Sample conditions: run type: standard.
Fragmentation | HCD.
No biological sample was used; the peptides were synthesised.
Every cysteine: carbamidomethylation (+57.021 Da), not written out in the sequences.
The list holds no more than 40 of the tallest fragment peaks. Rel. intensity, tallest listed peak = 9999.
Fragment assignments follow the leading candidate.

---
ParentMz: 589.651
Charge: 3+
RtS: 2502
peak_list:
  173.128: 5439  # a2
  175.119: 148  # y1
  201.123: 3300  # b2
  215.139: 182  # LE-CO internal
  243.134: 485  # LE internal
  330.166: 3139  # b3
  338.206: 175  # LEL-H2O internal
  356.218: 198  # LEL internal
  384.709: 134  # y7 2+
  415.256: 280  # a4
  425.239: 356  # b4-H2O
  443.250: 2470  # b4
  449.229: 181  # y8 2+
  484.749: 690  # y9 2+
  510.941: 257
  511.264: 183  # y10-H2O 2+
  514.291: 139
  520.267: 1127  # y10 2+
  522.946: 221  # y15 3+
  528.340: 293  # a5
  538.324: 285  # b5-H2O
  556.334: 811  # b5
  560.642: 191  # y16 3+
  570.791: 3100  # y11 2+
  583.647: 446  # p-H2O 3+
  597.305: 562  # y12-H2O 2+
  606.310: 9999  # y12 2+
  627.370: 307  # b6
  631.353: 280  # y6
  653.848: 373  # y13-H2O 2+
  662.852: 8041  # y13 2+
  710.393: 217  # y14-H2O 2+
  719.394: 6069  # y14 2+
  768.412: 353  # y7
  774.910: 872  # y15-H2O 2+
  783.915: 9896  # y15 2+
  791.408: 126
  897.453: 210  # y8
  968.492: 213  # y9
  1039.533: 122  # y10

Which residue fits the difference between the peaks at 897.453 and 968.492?
The observed gap, 71.039, agrees with the residue mass of alanine (A), 71.037.

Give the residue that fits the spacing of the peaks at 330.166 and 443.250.
The residue matching the gap of 113.084 is leucine or isoleucine (L/I), residue mass 113.084.

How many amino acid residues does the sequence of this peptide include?
17 amino acid residues.

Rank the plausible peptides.
SLELIATAAEHSNAAIR, probability 99%